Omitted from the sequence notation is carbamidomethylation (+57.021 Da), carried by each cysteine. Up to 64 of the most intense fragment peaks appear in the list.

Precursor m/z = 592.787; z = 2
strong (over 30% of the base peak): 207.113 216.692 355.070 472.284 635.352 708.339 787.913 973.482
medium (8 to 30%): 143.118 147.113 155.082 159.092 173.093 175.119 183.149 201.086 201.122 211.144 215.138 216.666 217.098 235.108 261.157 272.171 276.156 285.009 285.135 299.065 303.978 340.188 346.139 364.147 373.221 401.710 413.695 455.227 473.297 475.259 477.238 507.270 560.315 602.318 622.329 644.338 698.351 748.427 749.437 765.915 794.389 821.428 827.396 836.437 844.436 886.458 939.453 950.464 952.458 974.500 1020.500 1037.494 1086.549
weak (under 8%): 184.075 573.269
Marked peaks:
y1+	147.113
imm. W	159.092
a2+	207.113
b2-H2O+	217.098
b2+	235.108
y2+	276.156
b3-H2O+	346.139
b3+	364.147
b4+	477.238
y5-CH4SO+	644.338
y5+	708.339
y6+	821.428
y7+	950.464
y8+	1037.494
Candidates, best first:
#1 FSELWM(ox)VEK (prob. 99%)
Modified residues: oxidation on M6 | Chemical formula: C55H81N11O16S | Theoretical neutral mass: 1183.5583 Da | Backbone bonds with an ion: 6 of 8 | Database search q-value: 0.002

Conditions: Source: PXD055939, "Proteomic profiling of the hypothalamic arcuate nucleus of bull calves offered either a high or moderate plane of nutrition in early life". The sample was taken from Bos taurus. Recorded for this sample: material: hypothalamic arcuate nucleus. Enzyme used for proteolysis: trypsin. Instrument: Q Exactive HF (fragmentation by HCD).